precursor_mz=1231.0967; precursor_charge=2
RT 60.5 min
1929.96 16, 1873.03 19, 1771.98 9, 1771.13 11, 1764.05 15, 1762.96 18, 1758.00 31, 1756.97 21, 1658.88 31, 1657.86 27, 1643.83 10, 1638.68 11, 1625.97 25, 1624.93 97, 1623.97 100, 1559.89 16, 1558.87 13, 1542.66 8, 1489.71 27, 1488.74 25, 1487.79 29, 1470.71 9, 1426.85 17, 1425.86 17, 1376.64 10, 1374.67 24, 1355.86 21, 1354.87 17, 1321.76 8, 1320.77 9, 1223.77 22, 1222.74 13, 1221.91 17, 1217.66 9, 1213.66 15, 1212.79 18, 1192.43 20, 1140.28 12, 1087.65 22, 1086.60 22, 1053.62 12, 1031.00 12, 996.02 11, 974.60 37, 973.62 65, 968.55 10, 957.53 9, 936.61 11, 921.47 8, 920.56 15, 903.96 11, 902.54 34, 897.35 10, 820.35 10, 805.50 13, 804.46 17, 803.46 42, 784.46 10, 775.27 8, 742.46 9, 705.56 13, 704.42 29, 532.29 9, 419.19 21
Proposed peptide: GQSSNDTFPTAMHIAVVTAIN(deam)ER via the M+1 peak (high, 85%)
PTMs: deamidation on N21 | Monoisotopic mass: 2459.1751 Da | Bond coverage: 13 of 22 | Neutral mass: 2460.179 Da (M+1 peak)
What each peak is:
419.19	y3
532.29	y4
704.42	y6
705.56	y6 13C
803.46	y7
804.46	y7 13C
820.35	b8-NH3
902.54	y8
936.61	y17++
973.62	y9
974.60	y9 13C
1086.60	y10
1221.91	prec-H2O++
1223.77	y11
1354.87	y12
1374.67	b13
1425.86	y13
1426.85	y13 13C
1470.71	b14-NH3
1487.79	b14
1488.74	b14 13C
1558.87	b15
1623.97	y15
1624.93	y15 13C
1657.86	b16
1658.88	b16 13C
1756.97	b17
1771.13	y16
1771.98	y16 13C

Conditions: The sample was sourced from Cutibacterium granulosum DSM 20700. The enzyme used for digestion was trypsin. Recorded with CID fragmentation (instrument: Orbitrap Fusion Lumos). Fragment tolerance: 0.5 m/z.